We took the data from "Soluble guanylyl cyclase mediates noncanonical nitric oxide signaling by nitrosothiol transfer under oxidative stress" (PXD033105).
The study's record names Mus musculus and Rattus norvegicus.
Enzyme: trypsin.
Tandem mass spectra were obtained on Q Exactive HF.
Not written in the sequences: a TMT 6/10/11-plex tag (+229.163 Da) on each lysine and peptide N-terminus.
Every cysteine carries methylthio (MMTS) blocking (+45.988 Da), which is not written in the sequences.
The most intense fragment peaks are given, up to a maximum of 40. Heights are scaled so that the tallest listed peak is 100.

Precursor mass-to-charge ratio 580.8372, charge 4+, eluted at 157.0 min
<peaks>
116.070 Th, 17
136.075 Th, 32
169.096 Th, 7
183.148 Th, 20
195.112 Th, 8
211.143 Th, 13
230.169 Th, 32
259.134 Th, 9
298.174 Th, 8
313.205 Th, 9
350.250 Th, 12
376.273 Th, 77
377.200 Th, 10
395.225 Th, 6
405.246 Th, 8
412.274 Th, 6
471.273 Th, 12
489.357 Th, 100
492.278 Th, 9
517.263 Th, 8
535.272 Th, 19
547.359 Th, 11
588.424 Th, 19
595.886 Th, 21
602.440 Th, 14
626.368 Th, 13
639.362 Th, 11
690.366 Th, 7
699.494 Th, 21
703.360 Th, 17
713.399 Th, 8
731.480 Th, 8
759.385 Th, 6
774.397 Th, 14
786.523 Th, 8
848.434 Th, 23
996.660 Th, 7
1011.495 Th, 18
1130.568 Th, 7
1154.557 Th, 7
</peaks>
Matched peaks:
ion	m/z
y1	376.273
y2	489.357
y3	602.440
y4	699.494
y4^2	350.250
y5	786.523
y7	996.660
y8^2	547.359
y9^2	595.886
b1	377.200
b3	535.272
b5	703.360
b6	774.397
b10	1130.568
b3-64	471.273
b3-18	517.263
b5-64	639.362
int(PA)	169.096
int(PI-28)	183.148
int(PP)	195.112
int(PI)	211.143
int(PIS)	298.174
int(PPIS)	395.225
int(PPPI)	405.246
int(PPPIS)	492.278
cleaved tag	230.169
Sequence: M(ox)ASPAATSPAPPPISPIIK
Conf.: 0.99
Next best: nothing close
Calculated monoisotopic mass: 2319.3278 Da
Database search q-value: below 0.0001
Species: Rattus norvegicus
Precursor neutral mass: 2319.320 Da